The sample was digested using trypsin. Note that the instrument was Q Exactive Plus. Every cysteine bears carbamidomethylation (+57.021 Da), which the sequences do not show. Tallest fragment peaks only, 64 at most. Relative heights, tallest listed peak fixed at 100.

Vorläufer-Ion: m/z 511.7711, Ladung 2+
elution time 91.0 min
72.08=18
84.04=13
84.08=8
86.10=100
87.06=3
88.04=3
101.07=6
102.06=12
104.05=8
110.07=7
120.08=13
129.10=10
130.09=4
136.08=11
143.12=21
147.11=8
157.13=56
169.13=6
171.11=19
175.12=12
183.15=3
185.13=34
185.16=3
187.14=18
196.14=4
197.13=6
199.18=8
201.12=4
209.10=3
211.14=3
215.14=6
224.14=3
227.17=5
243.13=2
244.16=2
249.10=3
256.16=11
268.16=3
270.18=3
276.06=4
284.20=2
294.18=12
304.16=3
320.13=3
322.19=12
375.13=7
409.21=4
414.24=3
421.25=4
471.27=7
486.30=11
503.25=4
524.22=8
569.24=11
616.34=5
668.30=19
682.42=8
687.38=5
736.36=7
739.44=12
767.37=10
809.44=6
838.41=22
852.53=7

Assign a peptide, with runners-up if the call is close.
1) ALAVVCDFK: confident

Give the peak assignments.
147.11 = y1 | 294.18 = y2 | 409.21 = y3 | 569.24 = y4 | 668.30 = y5 | 767.37 = y6 | 838.41 = y7 | 185.13 = b2 | 256.16 = b3 | 129.10 = y1-H2O | 130.09 = y1-NH3 | 157.13 = a2 | 143.12 = int. AV-CO | 171.11 = int. AV | 270.18 = int. AVV | 276.06 = int. CD | 284.20 = int. LAV | 375.13 = int. VCD | 72.08 = imm V | 84.08 = imm K-NH3 | 86.10 = imm L/I | 88.04 = imm D | 120.08 = imm F

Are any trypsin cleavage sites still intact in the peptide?
No missed cleavages.

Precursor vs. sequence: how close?
m/z (calc) = 511.7706; error = +1.0 ppm.

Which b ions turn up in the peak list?
b2 and b3.